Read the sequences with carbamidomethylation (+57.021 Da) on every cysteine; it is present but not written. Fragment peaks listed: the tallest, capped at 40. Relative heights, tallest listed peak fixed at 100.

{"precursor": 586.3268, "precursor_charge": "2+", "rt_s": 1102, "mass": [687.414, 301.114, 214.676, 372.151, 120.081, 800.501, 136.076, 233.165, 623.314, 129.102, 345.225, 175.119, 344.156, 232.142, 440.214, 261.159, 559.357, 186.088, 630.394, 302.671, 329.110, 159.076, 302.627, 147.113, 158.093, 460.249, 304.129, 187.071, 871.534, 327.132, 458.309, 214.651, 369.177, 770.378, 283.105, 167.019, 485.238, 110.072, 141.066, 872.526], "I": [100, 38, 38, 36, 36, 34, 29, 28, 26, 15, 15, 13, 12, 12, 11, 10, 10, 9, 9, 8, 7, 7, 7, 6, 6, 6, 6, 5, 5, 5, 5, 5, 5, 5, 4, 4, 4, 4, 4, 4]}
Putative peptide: ADNAIGATLIGR [firm, 99%]
Modified residues: none
Formula: C49H86N16O17
Precursor mass error: +2.9 ppm
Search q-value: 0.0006
Measured neutral mass: 1170.639 Da
Residues the ladder does not order: A1-D2
What each peak is:
- y1-NH3, 158.093
- a2, 159.076
- y1, 175.119
- int NA, 186.088
- b2, 187.071
- y2, 232.142
- b3-H2O, 283.105
- b3, 301.114
- a4, 344.156
- y3, 345.225
- b4, 372.151
- y4, 458.309
- b5, 485.238
- y5, 559.357
- y6, 630.394
- y7, 687.414
- y8, 800.501
- y9, 871.534

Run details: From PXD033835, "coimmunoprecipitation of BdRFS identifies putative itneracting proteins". The biological material was derived from Brachypodium distachyon. Experimental condition: material: leaf; health: healthy; extract: co-immunoprecipitation eluate, in-gel trypsin digest. Digestion: trypsin. Instrument used: Q Exactive HF. Fragmentation used: HCD.